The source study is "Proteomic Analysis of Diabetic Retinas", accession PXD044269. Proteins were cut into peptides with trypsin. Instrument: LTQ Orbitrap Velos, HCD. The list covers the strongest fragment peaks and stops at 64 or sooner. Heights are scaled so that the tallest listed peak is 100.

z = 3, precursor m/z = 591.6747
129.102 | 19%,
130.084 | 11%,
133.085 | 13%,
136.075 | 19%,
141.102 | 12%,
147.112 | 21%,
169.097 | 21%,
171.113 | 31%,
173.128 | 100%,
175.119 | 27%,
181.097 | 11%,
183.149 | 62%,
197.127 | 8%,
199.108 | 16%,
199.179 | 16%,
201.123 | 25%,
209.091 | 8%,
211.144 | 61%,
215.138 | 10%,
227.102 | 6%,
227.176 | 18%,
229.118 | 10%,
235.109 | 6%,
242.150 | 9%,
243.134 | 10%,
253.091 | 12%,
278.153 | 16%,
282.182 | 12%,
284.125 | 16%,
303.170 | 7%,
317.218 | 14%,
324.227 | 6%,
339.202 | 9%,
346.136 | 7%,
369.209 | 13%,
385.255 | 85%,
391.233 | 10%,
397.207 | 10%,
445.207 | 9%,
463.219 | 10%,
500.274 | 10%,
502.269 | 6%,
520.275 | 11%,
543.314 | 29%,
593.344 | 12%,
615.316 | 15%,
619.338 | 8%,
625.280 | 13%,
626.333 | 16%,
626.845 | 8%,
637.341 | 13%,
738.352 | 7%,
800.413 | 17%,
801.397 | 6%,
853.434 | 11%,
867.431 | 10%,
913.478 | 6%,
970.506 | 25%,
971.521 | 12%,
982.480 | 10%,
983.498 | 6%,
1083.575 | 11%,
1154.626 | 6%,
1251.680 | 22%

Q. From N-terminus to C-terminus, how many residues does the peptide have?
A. It has 16 residues.

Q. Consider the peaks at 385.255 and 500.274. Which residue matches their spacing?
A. With a residue mass of 115.027, aspartate (D) matches the gap of 115.019.

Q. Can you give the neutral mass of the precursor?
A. Neutral mass: 1772.002 Da; formula: (m/z − 1.00728) × 3.

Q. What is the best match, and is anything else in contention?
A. PTPLLPALGLYHDPLR [firm, 99%]

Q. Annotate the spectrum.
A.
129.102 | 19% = unassigned,
130.084 | 11% = unassigned,
133.085 | 13% = unassigned,
136.075 | 19% = Y immonium,
141.102 | 12% = unassigned,
147.112 | 21% = unassigned,
169.097 | 21% = unassigned,
171.113 | 31% = a2,
173.128 | 100% = unassigned,
175.119 | 27% = y1,
181.097 | 11% = b2-H2O,
183.149 | 62% = unassigned,
197.127 | 8% = unassigned,
199.108 | 16% = b2,
199.179 | 16% = unassigned,
201.123 | 25% = unassigned,
209.091 | 8% = unassigned,
211.144 | 61% = unassigned,
215.138 | 10% = unassigned,
227.102 | 6% = unassigned,
227.176 | 18% = unassigned,
229.118 | 10% = unassigned,
235.109 | 6% = unassigned,
242.150 | 9% = internal ALG,
243.134 | 10% = unassigned,
253.091 | 12% = unassigned,
278.153 | 16% = b3-H2O,
282.182 | 12% = internal LPA,
284.125 | 16% = unassigned,
303.170 | 7% = unassigned,
317.218 | 14% = unassigned,
324.227 | 6% = internal PLL,
339.202 | 9% = internal PALG,
346.136 | 7% = unassigned,
369.209 | 13% = unassigned,
385.255 | 85% = y3,
391.233 | 10% = b4-H2O,
397.207 | 10% = unassigned,
445.207 | 9% = unassigned,
463.219 | 10% = unassigned,
500.274 | 10% = y4,
502.269 | 6% = unassigned,
520.275 | 11% = unassigned,
543.314 | 29% = unassigned,
593.344 | 12% = unassigned,
615.316 | 15% = unassigned,
619.338 | 8% = y5-H2O,
625.280 | 13% = unassigned,
626.333 | 16% = unassigned,
626.845 | 8% = unassigned,
637.341 | 13% = y5,
738.352 | 7% = unassigned,
800.413 | 17% = y6,
801.397 | 6% = unassigned,
853.434 | 11% = unassigned,
867.431 | 10% = unassigned,
913.478 | 6% = y7,
970.506 | 25% = y8,
971.521 | 12% = unassigned,
982.480 | 10% = unassigned,
983.498 | 6% = unassigned,
1083.575 | 11% = y9,
1154.626 | 6% = y10,
1251.680 | 22% = y11